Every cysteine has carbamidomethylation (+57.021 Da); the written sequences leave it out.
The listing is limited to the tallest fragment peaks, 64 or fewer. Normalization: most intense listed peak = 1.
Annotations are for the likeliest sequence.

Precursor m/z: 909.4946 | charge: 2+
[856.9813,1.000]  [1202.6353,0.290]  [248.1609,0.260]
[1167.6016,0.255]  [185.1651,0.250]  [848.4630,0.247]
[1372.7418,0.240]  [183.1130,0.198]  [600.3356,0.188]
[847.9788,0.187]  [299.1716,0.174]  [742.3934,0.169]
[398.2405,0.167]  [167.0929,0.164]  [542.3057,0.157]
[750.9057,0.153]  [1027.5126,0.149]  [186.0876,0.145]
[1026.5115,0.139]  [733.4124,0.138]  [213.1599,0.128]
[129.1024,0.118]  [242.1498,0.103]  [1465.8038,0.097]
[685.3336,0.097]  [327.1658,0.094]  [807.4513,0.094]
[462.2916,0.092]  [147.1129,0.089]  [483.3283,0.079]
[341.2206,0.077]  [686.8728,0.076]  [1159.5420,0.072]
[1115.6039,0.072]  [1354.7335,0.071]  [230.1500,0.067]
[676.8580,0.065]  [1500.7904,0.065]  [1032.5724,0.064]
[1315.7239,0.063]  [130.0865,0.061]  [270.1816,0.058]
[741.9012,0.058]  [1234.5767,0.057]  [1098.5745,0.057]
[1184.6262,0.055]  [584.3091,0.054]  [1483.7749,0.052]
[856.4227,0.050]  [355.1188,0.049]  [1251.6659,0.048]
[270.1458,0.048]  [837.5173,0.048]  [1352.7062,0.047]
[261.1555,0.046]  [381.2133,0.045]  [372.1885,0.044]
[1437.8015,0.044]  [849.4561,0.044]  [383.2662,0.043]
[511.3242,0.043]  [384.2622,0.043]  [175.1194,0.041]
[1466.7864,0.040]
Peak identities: no ion series assigned
Proposed peptide: unknown
Neutral mass: 1816.975 Da

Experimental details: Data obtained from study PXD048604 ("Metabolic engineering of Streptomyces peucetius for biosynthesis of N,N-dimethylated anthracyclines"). Species sampled: Streptomyces peucetius subsp. caesius. For digestion, trypsin was used. The fragmentation method was HCD, and the measurements were made on Q Exactive HF.